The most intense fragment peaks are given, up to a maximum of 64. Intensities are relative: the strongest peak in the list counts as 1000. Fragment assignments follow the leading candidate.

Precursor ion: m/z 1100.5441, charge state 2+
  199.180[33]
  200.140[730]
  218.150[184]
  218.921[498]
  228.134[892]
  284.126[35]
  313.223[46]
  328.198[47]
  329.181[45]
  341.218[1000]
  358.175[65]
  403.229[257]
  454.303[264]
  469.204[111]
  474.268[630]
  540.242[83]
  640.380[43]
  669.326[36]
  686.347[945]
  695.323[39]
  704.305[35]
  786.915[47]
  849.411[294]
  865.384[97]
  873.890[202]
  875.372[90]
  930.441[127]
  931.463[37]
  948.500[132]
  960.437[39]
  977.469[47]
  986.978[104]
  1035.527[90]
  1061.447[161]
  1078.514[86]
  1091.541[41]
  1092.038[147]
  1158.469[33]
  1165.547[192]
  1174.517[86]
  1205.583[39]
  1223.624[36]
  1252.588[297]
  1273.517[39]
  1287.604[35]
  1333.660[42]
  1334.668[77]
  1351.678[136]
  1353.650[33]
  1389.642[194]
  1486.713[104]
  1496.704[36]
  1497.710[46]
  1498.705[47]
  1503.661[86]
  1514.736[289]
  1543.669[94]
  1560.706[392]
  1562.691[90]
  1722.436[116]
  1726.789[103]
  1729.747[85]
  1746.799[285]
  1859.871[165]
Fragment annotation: 200.14 -> a2; 218.15 -> y2; 228.13 -> b2; 284.13 -> int(PDA); 313.22 -> a3; 328.20 -> y3-H2O; 329.18 -> y3-NH3; 341.22 -> b3; 403.23 -> y4; 454.30 -> b4; 469.20 -> int(PDAGQ); 474.27 -> y5; 540.24 -> int(PDAGQA); 640.38 -> b5; 669.33 -> y7-NH3; 686.35 -> y7; 695.32 -> y13++; 849.41 -> y8; 865.38 -> y16-NH3++; 873.89 -> y16++; 930.44 -> y17++; 948.50 -> b8; 960.44 -> y9-NH3; 977.47 -> y9; 986.98 -> y18++; 1035.53 -> b9; 1078.51 -> y10; 1091.54 -> parent-H2O++; 1092.04 -> parent-NH3++; 1165.55 -> y11; 1223.62 -> b11; 1252.59 -> y12; 1333.66 -> b12-H2O; 1351.68 -> b12; 1389.64 -> y13; 1497.71 -> b13-NH3; 1498.71 -> b13-NH3 M+1; 1514.74 -> b13; 1543.67 -> y15-NH3; 1560.71 -> y15; 1729.75 -> y16-NH3; 1746.80 -> y16; 1859.87 -> y17
Match: NIIIWGNHSSTQYPDAGQAK (99%)
PTMs: none | Elemental formula: C97H146N28O31 | Precursor mass error: +1.3 ppm | Share of listed intensity explained: 83% | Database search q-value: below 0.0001 | From protein: Malate dehydrogenase (Mdh1, Q8MQS7) | Position in protein: 180-199 | Protein's organism: Drosophila melanogaster | Residues the ladder does not order: N1-I2, G6-N7, P14-D15, G17-Q18, A19-K20

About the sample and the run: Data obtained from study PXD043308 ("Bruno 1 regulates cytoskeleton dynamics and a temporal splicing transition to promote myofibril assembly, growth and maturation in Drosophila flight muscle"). The sample was sourced from Drosophila melanogaster. Sample conditions: material: flight muscle. Protein cleavage by trypsin. Instrument = Q Exactive HF; fragmentation = HCD.